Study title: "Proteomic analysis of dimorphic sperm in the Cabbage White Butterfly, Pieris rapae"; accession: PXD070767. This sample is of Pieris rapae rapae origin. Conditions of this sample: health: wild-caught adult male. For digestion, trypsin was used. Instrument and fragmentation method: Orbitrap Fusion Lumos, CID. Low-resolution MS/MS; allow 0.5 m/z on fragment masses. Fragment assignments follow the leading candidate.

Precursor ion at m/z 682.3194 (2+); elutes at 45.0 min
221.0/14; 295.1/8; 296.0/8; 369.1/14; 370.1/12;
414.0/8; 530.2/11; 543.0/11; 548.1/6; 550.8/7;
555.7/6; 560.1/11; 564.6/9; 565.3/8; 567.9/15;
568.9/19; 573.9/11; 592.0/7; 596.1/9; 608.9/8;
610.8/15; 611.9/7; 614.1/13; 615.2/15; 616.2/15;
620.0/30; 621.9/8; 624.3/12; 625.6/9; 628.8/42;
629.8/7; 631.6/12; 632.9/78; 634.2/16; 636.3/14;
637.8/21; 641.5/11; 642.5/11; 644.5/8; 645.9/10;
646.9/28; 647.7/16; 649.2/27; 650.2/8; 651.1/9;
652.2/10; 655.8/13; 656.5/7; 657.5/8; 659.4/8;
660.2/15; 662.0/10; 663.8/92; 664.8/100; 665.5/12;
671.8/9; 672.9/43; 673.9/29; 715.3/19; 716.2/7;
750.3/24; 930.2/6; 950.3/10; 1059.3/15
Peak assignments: 548.1 -> y5 | 649.2 -> y6 +T | 750.3 -> y7 +T | 950.3 -> y9 +EA | 414.0 -> b5 | 614.1 -> b7 +EA | 715.3 -> b8 +T | 1059.3 -> b11 +TNE | 530.2 -> y5-H2O | 596.1 -> b7-H2O | 672.9 -> precursor-H2O++ | 650.2 -> y6 iso1 | 716.2 -> b8 iso1
Possible peptides:
1. AGATIEATTNESQA, confident, 99%
Chemical formula: C54H90N16O25; Precursor mass error: -1.5 ppm; Intensity explained: 18%; Bonds covered: 5 of 13; Measured neutral mass: 1362.624 Da